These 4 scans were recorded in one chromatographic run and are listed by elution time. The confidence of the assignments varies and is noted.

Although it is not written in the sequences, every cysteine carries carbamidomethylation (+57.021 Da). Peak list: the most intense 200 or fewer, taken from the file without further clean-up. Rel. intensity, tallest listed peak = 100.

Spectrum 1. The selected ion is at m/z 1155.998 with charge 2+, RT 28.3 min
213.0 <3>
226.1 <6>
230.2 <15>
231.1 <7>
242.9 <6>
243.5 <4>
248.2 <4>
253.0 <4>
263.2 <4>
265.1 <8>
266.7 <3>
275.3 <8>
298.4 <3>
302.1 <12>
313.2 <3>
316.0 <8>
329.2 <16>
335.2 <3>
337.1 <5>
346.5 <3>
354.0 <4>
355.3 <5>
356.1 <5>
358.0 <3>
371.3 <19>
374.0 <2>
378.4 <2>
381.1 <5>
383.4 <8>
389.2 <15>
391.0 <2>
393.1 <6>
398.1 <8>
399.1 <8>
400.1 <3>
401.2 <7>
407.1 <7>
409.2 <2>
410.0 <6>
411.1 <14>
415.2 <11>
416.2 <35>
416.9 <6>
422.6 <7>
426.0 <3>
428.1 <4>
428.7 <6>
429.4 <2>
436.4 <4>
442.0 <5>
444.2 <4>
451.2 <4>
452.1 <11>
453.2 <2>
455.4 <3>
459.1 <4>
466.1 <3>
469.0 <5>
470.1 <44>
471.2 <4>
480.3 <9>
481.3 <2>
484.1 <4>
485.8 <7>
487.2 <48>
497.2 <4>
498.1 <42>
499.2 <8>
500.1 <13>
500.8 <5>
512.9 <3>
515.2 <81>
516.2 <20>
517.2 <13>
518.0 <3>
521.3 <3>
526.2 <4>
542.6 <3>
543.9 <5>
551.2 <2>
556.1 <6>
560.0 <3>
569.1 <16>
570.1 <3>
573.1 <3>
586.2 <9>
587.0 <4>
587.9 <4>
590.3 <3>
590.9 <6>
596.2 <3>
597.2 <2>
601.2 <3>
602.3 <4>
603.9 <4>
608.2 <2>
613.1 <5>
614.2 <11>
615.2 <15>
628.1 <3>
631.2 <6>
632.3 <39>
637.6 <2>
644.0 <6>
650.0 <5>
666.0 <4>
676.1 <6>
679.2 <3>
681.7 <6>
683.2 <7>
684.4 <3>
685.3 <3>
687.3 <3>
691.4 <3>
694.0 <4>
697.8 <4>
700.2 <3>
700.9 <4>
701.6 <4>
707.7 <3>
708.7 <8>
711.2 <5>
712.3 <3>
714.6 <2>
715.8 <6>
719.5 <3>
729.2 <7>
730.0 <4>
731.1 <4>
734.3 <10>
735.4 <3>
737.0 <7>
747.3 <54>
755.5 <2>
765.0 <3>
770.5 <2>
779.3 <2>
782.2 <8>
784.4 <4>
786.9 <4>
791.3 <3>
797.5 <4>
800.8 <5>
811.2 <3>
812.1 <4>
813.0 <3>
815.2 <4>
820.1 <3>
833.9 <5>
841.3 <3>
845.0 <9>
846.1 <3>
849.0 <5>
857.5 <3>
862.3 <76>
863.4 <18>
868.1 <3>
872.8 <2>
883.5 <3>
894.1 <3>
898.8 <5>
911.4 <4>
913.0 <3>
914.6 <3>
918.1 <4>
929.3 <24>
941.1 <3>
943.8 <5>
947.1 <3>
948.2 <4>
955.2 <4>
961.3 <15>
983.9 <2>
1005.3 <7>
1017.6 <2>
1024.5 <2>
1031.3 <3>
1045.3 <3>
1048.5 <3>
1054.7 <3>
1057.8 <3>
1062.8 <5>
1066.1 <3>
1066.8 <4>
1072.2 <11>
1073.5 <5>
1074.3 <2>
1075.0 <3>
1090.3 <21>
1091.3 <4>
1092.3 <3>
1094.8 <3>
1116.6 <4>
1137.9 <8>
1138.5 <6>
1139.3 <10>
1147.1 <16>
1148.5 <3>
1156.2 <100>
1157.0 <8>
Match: ADDNVVDAEYEEVN(deam)DDQNKK
Assignment confidence: almost certain, 99%
Mods: deamidation on N14
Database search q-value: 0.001
Fragment ions:
y(2)+	275.3
b(3)+	302.1
y(3)-H2O+	371.3
y(3)+	389.2
b(4)-H2O+	398.1
b(4)-NH3+	399.1
b(4)-NH3+ isotope	400.1
b(4)+	416.2
a(5)+	487.2
b(5)-NH3+	498.1
b(5)+	515.2
b(5)+ isotope	516.2
a(6)+	586.2
b(6)-H2O+	596.2
b(6)+	614.2
y(5)+	632.3
b(7)-H2O+	711.2
b(7)+	729.2
y(6)+	747.3
b(8)-H2O+	782.2
y(7)+	862.3
y(7)+ isotope	863.4
b(9)+	929.3
y(8)+	961.3
y(9)+	1090.3
y(9)+ isotope	1091.3
precursor-H2O++	1147.1

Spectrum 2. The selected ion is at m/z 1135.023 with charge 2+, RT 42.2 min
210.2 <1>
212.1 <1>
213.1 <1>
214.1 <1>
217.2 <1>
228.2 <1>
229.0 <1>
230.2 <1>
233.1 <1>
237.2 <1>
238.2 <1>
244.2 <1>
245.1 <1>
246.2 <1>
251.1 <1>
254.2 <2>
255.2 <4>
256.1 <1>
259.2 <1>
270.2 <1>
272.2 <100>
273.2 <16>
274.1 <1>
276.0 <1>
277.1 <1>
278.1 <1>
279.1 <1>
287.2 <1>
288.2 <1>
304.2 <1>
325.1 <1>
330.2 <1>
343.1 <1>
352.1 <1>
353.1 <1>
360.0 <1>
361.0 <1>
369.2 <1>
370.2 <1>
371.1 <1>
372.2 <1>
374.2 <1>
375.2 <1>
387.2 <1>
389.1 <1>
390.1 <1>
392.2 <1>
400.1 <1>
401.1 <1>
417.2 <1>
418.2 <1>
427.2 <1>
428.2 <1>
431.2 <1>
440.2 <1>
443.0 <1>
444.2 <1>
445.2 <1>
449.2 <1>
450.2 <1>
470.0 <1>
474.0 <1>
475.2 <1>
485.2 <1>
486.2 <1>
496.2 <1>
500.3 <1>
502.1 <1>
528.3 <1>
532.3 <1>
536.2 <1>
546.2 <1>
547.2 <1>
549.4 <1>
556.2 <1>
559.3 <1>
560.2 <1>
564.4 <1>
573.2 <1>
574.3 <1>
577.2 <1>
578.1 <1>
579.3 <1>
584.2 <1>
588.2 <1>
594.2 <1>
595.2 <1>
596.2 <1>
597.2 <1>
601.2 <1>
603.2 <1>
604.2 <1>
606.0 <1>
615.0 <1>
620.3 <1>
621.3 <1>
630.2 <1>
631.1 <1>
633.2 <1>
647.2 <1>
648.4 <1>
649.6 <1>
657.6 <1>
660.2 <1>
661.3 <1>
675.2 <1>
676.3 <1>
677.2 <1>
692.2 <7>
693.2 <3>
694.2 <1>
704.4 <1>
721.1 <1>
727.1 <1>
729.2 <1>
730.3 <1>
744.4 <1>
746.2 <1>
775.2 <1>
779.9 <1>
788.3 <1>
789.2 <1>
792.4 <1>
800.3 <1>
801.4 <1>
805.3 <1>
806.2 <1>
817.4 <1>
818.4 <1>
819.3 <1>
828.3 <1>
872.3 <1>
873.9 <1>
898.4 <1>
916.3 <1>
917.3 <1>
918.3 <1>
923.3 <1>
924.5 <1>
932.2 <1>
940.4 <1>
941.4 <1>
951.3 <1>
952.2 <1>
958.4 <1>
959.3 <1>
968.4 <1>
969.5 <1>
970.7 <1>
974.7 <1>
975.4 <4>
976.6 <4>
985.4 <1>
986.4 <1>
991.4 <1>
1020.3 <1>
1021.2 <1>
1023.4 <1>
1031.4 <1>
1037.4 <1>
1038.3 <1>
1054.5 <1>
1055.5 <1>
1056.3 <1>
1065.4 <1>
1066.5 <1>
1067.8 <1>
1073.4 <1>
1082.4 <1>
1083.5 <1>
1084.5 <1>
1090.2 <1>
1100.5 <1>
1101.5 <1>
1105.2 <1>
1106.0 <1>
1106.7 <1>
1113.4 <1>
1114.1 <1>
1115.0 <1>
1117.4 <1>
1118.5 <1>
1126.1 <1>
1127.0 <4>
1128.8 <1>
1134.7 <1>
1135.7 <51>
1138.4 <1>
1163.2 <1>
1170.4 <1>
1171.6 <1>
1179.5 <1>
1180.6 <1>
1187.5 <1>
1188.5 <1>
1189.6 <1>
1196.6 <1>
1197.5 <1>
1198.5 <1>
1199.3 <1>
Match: RFICDIYNPDGTPFEGDPR
Assignment confidence: about even, 60%
Not ruled out: none of these - about even, 40%
Fragment ions:
y(2)-NH3+	255.2
y(2)+	272.2
b(5)+	692.2
b(5)+ isotope	693.2
y(9)+	975.4

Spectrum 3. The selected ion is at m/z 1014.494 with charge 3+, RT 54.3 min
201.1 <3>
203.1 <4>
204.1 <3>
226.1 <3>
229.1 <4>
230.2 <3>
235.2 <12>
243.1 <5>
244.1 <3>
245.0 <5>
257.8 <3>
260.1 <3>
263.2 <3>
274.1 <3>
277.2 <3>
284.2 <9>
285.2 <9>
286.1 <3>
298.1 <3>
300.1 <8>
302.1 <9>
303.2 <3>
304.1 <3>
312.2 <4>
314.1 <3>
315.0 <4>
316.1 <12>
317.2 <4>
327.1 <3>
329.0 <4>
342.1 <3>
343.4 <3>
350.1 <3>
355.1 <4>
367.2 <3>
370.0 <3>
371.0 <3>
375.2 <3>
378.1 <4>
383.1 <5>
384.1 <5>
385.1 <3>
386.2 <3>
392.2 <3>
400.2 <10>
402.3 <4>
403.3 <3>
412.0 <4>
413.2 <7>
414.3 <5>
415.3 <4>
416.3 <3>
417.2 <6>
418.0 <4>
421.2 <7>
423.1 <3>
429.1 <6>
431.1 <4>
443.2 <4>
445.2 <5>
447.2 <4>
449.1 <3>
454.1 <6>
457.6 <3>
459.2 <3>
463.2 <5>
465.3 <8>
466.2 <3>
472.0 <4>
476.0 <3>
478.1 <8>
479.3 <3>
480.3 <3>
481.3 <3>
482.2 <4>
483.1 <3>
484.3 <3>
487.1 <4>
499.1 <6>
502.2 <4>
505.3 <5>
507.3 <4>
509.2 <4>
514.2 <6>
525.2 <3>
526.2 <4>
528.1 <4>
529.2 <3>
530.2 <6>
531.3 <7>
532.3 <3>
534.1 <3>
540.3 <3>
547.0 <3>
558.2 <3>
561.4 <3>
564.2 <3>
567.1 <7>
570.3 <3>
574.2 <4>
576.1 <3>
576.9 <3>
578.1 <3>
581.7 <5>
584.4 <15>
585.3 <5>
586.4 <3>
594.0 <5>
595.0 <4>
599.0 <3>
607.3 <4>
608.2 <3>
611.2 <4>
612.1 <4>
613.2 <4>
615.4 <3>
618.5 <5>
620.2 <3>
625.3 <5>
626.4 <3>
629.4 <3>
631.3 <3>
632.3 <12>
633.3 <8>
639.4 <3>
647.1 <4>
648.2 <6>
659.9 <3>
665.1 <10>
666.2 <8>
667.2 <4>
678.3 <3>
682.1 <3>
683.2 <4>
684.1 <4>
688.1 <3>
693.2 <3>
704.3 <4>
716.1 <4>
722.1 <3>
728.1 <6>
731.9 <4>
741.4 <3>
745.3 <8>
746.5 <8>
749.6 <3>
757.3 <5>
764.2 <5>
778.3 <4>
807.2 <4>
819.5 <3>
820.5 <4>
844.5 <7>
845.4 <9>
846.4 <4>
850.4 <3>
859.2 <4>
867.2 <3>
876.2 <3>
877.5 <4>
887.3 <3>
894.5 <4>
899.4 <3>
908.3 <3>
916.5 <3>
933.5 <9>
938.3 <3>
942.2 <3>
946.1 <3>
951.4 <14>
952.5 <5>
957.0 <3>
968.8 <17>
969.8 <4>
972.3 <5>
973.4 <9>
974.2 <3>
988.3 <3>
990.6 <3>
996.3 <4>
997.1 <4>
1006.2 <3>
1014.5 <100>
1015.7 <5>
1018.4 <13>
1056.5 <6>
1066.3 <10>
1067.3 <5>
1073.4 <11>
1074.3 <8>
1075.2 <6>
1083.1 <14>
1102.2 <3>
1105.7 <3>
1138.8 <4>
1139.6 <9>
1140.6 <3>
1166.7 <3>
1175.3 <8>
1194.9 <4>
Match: VSDFDEALEVAN(deam)NTEYGLTGAVITNNRK
Assignment confidence: less likely, 35%
Not ruled out: VSDFDEALEVANN(deam)TEYGLTGAVITNNRK - less likely, 30%; VSDFDEALEVANNTEYGLTGAVITN(deam)NRK - less likely, 15%; none of these - less likely, 20%
Fragment ions for the first candidate:
b(3)+	302.1
y(3)+	417.2
b(4)+	449.1
y(4)+	531.3
y(4)+ isotope	532.3
b(5)+	564.2
y(16)+++	584.4
y(5)+	632.3
b(6)+	693.2
y(6)+	745.3
b(7)+	764.2
y(7)+	844.5
y(17)++	933.5
y(18)++	968.8
y(9)+	972.3
y(19)++	1018.4
y(10)+	1073.4
y(10)+ isotope	1074.3
y(20)++	1083.1
y(21)++	1139.6
y(22)++	1175.3

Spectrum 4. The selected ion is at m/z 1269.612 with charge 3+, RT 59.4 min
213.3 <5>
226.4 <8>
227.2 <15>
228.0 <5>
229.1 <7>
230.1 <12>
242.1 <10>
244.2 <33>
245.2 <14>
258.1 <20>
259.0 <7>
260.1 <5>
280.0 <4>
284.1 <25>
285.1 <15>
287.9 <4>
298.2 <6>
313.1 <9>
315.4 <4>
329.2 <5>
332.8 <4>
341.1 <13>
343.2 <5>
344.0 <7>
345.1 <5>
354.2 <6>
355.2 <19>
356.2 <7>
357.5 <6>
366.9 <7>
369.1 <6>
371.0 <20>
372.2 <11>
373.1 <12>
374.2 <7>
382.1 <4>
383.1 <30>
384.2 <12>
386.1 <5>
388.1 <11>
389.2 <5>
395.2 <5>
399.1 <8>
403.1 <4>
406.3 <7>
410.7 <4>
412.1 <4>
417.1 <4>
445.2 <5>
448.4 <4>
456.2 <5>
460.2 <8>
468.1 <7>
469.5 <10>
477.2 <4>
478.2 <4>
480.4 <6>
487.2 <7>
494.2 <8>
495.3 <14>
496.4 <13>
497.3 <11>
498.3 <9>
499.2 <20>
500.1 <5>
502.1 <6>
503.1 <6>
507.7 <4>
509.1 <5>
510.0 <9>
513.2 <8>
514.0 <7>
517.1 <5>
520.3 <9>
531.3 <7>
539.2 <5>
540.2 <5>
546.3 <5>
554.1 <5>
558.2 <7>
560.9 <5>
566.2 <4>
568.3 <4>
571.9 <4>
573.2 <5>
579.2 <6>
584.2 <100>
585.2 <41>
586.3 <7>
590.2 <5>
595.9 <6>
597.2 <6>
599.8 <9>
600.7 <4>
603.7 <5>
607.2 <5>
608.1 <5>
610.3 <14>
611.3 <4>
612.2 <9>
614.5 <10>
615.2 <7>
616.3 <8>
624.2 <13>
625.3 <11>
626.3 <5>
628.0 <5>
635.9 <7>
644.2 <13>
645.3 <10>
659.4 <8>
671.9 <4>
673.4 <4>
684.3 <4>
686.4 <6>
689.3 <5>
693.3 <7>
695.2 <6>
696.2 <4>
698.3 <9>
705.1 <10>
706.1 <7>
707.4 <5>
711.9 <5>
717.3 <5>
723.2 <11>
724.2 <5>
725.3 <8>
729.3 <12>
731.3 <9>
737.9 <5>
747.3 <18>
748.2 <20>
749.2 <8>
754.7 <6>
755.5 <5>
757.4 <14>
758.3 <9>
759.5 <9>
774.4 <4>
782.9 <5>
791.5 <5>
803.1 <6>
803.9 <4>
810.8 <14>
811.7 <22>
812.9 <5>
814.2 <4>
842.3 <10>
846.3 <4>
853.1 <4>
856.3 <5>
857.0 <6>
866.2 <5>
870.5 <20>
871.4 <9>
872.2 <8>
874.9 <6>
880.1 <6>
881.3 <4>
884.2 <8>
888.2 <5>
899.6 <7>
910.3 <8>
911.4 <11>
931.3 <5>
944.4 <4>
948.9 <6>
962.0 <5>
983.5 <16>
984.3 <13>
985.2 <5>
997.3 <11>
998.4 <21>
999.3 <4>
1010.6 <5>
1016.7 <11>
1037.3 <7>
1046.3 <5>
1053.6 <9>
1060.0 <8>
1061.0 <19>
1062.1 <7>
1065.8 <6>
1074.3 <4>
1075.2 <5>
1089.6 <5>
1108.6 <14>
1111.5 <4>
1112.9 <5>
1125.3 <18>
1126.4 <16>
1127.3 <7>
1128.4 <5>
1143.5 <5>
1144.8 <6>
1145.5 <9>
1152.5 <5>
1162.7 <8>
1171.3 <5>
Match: IIFPSGAALLCEGENDPCIQPGEVIQSYYPDQPK as its M+1 isotope
Assignment confidence: highly likely, 95%
Mods: only the fixed ones
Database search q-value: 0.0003
Fragment ions:
b(2)+	227.2
y(2)+	244.2
y(3)-NH3+	355.2
y(4)+	487.2
b(5)+	558.2
y(5)+	584.2
y(5)+ isotope	585.2
b(7)+	686.4
y(6)-H2O+ or a(8)+	729.3
y(6)+	747.3
b(8)+	757.4
b(8)+ isotope	758.3
b(9)+	870.5
b(9)+ isotope	871.4
y(7)+	910.3
b(10)+	983.5
y(8)+	997.3
y(9)+	1125.3
b(11)+	1143.5

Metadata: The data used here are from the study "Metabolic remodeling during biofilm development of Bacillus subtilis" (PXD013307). Sample source (organism): Bacillus subtilis subsp. subtilis NCIB 3610 = ATCC 6051 = DSM 10. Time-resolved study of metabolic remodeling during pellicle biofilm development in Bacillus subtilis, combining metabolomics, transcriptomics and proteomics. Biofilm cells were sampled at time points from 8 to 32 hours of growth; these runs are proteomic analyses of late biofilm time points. Conditions of this sample: strain: NCIB 3610; material: pellicle biofilm cells; time: 32 h. The proteins had been digested by trypsin. Ion dissociation was performed by HCD. MS2 resolution: low (0.5 m/z tolerance).